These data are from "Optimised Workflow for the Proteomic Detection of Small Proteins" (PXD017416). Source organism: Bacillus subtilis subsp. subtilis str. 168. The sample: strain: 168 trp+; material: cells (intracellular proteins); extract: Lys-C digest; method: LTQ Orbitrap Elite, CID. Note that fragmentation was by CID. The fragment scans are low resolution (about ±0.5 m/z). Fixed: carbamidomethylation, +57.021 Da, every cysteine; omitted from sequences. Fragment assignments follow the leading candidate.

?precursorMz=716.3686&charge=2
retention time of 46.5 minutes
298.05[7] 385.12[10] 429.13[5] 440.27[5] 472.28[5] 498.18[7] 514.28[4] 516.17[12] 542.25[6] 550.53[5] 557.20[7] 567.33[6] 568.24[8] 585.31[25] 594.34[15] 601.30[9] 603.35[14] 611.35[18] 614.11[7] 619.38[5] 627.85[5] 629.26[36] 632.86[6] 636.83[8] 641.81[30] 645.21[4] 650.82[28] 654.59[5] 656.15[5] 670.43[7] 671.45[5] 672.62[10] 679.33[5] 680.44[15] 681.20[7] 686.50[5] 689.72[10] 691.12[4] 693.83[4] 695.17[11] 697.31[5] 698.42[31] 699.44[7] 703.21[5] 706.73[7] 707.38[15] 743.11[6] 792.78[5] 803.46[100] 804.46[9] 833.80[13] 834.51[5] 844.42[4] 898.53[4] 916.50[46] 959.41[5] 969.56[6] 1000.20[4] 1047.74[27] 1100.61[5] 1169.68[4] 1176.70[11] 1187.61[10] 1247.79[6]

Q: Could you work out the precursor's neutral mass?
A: Using (m/z − 1.00728) × 2, the mass is 1430.723 Da.

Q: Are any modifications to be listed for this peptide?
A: Modifications to report: none.

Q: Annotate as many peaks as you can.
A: 385.12 -> b4 | 498.18 -> b5-H2O | 516.17 -> b5 | 594.34 -> b11^2+ | 601.30 -> y5-H2O or a6 | 611.35 -> b6-H2O | 619.38 -> y5 | 629.26 -> b6 | 650.82 -> b12^2+ | 698.42 -> y6-H2O or b7-H2O | 707.38 -> precursor-H2O^2+ | 803.46 -> y7 | 804.46 -> y7 M+1 | 898.53 -> y8-H2O | 916.50 -> y8 | 969.56 -> b9 | 1047.74 -> y9 | 1100.61 -> b10 | 1169.68 -> b11-H2O | 1176.70 -> y10 | 1187.61 -> b11 | 1247.79 -> y11

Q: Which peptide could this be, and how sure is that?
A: SPAEMLSPRMSIL
Confidence: 0.99

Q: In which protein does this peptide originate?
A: Uncharacterized protein YqkB (yqkB, P54565), residues 93 to 105.

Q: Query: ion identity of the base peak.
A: The peak at m/z 803.46 is y7: the last 7 residues (SPRMSIL), charge 1+.

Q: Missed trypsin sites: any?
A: Cleavage did not occur after R9; the total is 1.